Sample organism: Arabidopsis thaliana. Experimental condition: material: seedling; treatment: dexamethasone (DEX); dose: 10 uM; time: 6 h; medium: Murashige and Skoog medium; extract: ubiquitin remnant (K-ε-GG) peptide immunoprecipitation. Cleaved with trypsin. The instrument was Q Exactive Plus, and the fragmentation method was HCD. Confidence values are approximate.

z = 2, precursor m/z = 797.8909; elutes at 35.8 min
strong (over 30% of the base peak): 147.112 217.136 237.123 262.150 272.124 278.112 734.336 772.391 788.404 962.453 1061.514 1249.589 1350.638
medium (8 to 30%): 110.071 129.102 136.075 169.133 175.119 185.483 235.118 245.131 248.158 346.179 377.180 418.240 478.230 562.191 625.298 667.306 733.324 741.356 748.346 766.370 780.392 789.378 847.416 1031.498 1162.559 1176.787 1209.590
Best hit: IMTSTVDIK(gg)DDSR
Chance of being right: 99%
Modifications: a diglycine remnant of ubiquitin on K9
Molecular formula: C64H111N19O26S
Monoisotopic mass: 1593.7668 Da
Explained intensity: 49%
Backbone bonds with an ion: 11 of 12
Observed mass: 1593.767 Da
Explained peaks: 175.119 y1, 262.150 y2, 377.180 y3, 734.336 y5, 847.416 y6, 962.453 y7, 1061.514 y8, 1162.559 y9, 1249.589 y10, 625.298 y10^2+, 1350.638 y11, 741.356 y12^2+, 245.131 b2, 346.179 b3, 748.346 b7, 667.306 b11^2+, 217.136 a2, 789.378 prec-NH3^2+